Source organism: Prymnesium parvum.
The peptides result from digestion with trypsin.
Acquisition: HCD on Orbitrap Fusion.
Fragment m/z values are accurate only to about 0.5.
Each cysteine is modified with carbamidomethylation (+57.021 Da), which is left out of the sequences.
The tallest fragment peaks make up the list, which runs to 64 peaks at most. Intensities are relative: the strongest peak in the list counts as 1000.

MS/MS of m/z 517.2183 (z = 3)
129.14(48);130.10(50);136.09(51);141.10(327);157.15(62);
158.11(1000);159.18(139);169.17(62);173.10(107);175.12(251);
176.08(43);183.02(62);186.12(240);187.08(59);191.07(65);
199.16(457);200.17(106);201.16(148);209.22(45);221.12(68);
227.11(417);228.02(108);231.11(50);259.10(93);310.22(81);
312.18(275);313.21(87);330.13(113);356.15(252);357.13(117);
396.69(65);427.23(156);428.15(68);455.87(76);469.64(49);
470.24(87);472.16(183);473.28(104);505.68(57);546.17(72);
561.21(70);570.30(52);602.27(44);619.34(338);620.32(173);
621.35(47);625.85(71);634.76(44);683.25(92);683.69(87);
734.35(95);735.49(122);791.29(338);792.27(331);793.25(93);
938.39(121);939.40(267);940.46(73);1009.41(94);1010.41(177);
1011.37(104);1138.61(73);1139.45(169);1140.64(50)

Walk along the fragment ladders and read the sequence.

The precursor is at m/z 517.2183, its charge is 3+, and its neutral mass is 1548.633 Da.

From a start of water plus a proton (19.018), the y ions read from the C-terminal end:
y1 175.12: +156.10 = R
y2 312.18: +137.06 = H
y3 472.16: +159.98 = C(+57.02)
y4 619.34: +147.18 = F
y5 734.35: +115.01 = D
y6 791.29: +56.94 = G
y7 938.39: +147.10 = F
y8 1009.41: +71.02 = A
y9 1138.61: +129.20 = E
Between the last y ion and the whole peptide (MH+): 411.03 = a gap, left open

What the steps support is <gap 411.03>EAFGDFCHR; they leave the rest open.

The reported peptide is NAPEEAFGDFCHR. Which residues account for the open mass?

NAPE weighs 411.175, for the gap of 411.03.
Total: 1548.642 Da calculated, 1548.633 Da from the precursor.

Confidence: 99%
Labelled peaks: a2 at 158.11, y6 at 791.29, y4 at 619.34, y2 at 312.18, y1 at 175.12, b2 at 186.12, y3 at 472.16, y4 M+1 at 620.32, y7 at 938.39, y5 at 734.35, y8 at 1009.41, y11++ at 683.25, y4++ at 310.22, y9 at 1138.61, y1-H2O at 157.15, y8++ at 505.68, y7++ at 469.64, y10++ at 634.76, y4-NH3 at 602.27